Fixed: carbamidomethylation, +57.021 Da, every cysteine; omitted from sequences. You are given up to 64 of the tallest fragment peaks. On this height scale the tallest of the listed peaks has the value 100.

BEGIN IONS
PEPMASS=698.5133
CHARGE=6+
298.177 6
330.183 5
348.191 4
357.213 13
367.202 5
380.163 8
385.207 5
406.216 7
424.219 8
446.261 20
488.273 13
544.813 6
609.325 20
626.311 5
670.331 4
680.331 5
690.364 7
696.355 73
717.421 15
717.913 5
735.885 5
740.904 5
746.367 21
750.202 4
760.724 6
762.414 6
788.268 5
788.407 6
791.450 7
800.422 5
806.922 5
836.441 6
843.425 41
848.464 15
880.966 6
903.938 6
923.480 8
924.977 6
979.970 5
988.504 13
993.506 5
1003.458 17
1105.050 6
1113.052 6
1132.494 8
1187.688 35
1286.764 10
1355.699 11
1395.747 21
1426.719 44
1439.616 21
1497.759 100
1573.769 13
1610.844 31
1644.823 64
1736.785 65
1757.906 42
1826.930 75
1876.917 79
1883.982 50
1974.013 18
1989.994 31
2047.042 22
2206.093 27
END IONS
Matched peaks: 298.18 [internal LPS] | 330.18 [internal IFS-H2O] | 348.19 [internal IFS] | 357.21 [y3-H2O] | 380.16 [b3] | 385.21 [internal PSIS] | 446.26 [y4] | 609.33 [y5] | 626.31 [b17^3] | 696.36 [y6] | 843.43 [y7] | 1003.46 [y8] | 1132.49 [y9] | 1439.62 [y12] | 1736.79 [y15] | 1876.92 [b17] | 1989.99 [b18] | 2206.09 [b20-H2O]
Peptide matches:
* TMFPGFIEPHQHAIQAAIFSILPSISGYECFSYAEVK, high, 90%
Theoretical neutral mass: 4185.0380 Da | Matched intensity: 37% | Cleavages seen: 11 of 36 | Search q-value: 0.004 | Observed mass: 4185.036 Da

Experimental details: Species: Nematostella vectensis. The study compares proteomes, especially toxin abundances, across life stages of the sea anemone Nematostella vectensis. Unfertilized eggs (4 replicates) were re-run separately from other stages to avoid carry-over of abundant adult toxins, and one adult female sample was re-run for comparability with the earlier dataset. The digest was prepared with trypsin. Spectrometer: Q Exactive. Multiply charged fragments may be listed at their singly charged m/z, since the data were charge-deconvoluted.